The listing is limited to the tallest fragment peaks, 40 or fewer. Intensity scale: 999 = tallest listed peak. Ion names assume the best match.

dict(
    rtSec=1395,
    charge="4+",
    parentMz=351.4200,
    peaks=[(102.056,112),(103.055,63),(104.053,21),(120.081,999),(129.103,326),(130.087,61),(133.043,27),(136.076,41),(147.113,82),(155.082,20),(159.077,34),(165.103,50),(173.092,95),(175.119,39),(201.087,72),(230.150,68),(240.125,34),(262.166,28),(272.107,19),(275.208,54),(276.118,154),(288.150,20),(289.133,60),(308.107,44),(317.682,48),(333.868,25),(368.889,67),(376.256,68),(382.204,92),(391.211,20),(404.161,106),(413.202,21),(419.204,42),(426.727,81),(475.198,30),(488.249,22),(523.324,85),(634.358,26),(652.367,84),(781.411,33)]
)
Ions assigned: y_1 147.113; y_2 275.208; y_3 376.256; y_4 523.324; y_4++ 262.166; y_5 652.367; y_6 781.411; y_6++ 391.211; y_7++ 426.727; y_10+++ 419.204; b_2 308.107; b_4++ 276.118; y_1-H2O 129.103; y_1-NH3 130.087; y_5-H2O 634.358; y_5-H2O++ 317.682; y_6-H2O++ 382.204; int(AE-CO) 173.092; int(AE) 201.087; int(TK) 230.150; int(C(+57.02)K) 289.133; int(C(+57.02)KN(+0.98)) 404.161; int(C(+57.02)KN(+0.98)A) 475.198; imm(E) 102.056; imm(F) 120.081; imm(C(cam)) 133.043
Putative IDs:
* FC(+57.02)KN(+0.98)AEEFTKK - 90%
Chemical formula: C62H95N15O20S
Theoretical neutral mass: 1401.6599 Da
Precursor error: -6.4 ppm
Share of listed intensity explained: 86%
Cleavages seen: 9 of 10

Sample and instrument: Taxon: Homo sapiens. Conditions of this sample: strain: K562; material: cytoplasmic fraction; extract: total protein; method: nanoLC-MS/MS Q Exactive Plus, data-dependent. Digest: trypsin. Fragmented by HCD.